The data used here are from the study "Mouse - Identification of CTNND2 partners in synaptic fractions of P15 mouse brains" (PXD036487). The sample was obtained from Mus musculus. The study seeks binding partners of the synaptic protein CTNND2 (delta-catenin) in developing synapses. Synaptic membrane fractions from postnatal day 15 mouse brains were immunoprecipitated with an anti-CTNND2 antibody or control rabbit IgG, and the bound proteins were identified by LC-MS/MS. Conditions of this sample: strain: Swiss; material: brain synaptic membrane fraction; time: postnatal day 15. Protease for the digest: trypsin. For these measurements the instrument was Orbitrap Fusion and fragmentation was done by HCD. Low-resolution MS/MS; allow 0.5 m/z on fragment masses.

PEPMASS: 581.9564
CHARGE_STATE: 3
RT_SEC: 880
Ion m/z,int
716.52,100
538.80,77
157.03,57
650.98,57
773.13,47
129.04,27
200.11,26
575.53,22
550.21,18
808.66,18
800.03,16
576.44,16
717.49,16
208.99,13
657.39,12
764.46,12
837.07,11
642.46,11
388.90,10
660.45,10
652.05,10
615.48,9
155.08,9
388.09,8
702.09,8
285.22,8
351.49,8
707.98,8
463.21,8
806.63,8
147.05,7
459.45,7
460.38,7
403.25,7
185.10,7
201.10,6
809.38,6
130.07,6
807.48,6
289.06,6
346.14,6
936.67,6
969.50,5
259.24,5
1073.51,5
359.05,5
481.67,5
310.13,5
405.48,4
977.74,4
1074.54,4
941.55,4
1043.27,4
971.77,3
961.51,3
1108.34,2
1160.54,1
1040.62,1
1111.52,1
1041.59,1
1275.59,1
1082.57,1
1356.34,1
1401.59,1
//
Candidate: AGALMARPNSPQSSGSGR
Confidence in the match: almost certain
Modified residues: none
Chemical formula: C69H118N26O25S
Calculated mass: 1742.8482 Da
Precursor mass error: -0.5 ppm
Backbone bonds with an ion: 10 of 17
Source protein: Ankyrin repeat domain-containing protein 63 (Ankrd63, A2ARS0)
Location: 284-301
Taxon: Mus musculus
Order not shown by the fragments: P8-S10, P11-Q12, S14-R18
Peak identities:
  129.04 b2
  157.03 y1-H2O or b4(2+)
  200.11 b3
  285.22 a4
  388.09 y8(2+)
  463.21 y5
  550.21 y6
  615.48 y12(2+)
  650.98 y13(2+)
  716.52 y14(2+)
  773.13 y15(2+)
  808.66 y16(2+)
  837.07 y17(2+)
  969.50 b10
  1073.51 y11